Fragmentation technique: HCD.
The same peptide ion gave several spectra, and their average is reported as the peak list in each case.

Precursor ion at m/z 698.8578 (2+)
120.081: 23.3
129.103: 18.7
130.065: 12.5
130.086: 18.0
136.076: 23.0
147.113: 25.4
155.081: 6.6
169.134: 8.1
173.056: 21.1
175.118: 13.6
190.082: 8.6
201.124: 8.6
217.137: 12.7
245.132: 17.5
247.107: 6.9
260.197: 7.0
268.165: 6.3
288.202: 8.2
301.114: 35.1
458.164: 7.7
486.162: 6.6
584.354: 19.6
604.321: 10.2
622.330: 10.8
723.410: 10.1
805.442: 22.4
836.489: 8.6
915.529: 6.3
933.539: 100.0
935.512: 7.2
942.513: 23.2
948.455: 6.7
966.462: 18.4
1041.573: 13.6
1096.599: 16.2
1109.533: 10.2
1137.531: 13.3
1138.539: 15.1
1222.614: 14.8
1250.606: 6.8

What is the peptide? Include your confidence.
GDQYPIALEGALK with a sodium ion in place of a proton (+21.982 Da) (unlocalised)
Match probability: 0.99

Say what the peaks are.
* 147.11 = y(1)
* 260.20 = y(2)
* 723.41 = y(7)
* 836.49 = y(8)
* 933.54 = y(9)
* 1096.60 = y(10)
* 173.06 = b(2)
* 301.11 = b(3)
* 1137.53 = b(11)
* 1250.61 = b(12)
* 129.10 = y(1)-H2O
* 130.09 = y(1)-NH3
* 915.53 = y(9)-H2O
* 604.32 = y(11)-NH3++
* 1109.53 = a(11)
* 1222.61 = a(12)
* 136.08 = immonium Y
* 1138.54 = b(11) M+1

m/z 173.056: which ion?
m/z 173.056 = b(2); the first 2 residues (GD), charge 1+.

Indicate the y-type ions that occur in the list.
y1, y2, y7, y8, y9 and y10.

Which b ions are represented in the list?
b2, b3, b11 and b12.

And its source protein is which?
Glutamine--fructose-6-phosphate aminotransferase [isomerizing] (glmS, P17169), residues 474 to 486.